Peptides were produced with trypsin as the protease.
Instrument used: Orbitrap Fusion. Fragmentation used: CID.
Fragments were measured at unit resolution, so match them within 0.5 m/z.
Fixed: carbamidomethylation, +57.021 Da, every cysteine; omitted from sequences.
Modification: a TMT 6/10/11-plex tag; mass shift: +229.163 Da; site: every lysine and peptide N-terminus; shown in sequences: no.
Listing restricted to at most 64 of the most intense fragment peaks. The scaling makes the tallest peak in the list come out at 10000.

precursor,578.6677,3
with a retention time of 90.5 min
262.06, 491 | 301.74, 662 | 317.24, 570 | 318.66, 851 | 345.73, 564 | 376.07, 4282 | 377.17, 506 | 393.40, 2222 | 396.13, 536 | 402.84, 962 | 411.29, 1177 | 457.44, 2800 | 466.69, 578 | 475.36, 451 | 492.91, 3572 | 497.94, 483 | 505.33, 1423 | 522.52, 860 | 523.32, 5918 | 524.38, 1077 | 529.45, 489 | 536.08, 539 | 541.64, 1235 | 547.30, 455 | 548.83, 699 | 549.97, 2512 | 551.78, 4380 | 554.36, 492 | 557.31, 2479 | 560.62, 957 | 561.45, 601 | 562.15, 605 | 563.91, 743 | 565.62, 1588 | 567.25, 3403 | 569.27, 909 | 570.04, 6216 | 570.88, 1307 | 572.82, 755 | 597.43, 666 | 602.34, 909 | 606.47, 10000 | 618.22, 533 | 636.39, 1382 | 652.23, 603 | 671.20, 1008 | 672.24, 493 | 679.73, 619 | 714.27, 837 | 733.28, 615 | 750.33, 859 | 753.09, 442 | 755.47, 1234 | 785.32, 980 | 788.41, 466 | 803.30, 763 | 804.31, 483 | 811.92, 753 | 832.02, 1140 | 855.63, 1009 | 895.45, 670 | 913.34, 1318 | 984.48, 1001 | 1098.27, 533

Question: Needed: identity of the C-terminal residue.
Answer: Lysine, i.e. K.

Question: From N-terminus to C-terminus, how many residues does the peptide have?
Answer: Number of residues: 11.

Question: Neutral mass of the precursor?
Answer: In daltons, 1732.981, from (m/z − 1.00728) × 3.

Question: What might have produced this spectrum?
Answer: LLEEAQANIM(ox)K
Probability correct: 99%
Next best: none

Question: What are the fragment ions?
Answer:
y1 376.07
y2 523.32
y2²⁺ 262.06
y3 636.39
y3²⁺ 318.66
y4 750.33
y5²⁺ 411.29
y6²⁺ 475.36
b4 714.27
b5 785.32
b5²⁺ 393.40
b6 913.34
b6²⁺ 457.44
b7 984.48
b7²⁺ 492.91
b8²⁺ 549.97
b9²⁺ 606.47
b10²⁺ 679.73
y2-H2O 505.33
y3-H2O 618.22
y4-NH3 733.28
b3-H2O 567.25
b6-H2O 895.45
b9-H2O²⁺ 597.43
a3 557.31
y1 iso1 377.17
y2 iso1 524.38

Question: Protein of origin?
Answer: Sickle tail protein homolog (KIAA1217, Q5T5P2), residues 990 to 1000.

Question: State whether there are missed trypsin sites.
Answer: The peptide contains none.

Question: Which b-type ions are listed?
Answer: b4, b5, b6, b7, b8, b9 and b10.